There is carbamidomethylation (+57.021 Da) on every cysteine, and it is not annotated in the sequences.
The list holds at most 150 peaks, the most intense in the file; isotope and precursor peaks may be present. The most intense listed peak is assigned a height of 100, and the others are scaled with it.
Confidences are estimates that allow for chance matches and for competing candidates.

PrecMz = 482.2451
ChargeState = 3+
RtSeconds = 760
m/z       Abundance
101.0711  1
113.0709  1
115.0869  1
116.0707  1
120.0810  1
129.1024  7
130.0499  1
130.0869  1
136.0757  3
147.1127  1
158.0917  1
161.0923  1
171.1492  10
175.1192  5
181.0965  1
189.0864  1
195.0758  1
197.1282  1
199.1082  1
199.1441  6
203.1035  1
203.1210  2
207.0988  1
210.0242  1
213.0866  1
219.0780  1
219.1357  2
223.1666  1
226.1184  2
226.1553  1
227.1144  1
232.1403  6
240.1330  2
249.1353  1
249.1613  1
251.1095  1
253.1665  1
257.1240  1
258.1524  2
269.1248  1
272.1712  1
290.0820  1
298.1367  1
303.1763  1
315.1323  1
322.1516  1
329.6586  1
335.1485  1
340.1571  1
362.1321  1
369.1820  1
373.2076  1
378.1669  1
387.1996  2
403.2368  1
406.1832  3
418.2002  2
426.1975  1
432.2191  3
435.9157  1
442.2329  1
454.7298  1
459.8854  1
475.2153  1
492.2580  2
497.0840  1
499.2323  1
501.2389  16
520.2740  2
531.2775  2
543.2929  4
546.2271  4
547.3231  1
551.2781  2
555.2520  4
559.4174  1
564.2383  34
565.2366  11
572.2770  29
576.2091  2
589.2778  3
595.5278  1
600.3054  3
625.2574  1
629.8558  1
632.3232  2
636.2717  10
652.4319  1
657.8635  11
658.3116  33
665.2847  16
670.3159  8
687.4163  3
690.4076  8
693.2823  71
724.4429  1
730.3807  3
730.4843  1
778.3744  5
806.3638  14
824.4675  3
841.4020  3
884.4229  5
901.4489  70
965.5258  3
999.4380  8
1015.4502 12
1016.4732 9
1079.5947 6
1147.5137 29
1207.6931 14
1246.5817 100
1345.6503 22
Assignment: VVVMDSRPEAEGR (prob. 0.99)
Precursor error: -0.4 ppm | Explained intensity: 45% | Backbone bonds with an ion: 10 of 12 | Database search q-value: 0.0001 | Protein's organism: Chlamydomonas reinhardtii | Precursor neutral mass: 1443.713 Da
Explained peaks:
y1	175.1192
y2	232.1403
y3²⁺	181.0965
y4	432.2191
y6	658.3116
y6²⁺	329.6586
y8	901.4489
y9	1016.4732
y10	1147.5137
y11	1246.5817
y12	1345.6503
b2	199.1441
y1-NH3	158.0917
y8-NH3	884.4229
y9-NH3	999.4380
a2	171.1492
int(PEA)	298.1367
Probable second peptide in the scan: ERYDEIANEM(+15.99)R (3+, m/z 481.22): y2 322.1516, b4 564.2383, y4 565.2366, y5 636.2717, b5 693.2823, b6 806.3638

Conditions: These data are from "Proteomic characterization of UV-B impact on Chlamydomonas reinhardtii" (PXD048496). The sample was sourced from Chlamydomonas reinhardtii. Experimental condition: material: cells, membrane-enriched pellet; treatment: UV-B; time: 16 h; medium: High Salt Medium. Digestion: trypsin. These spectra were measured on Q Exactive HF.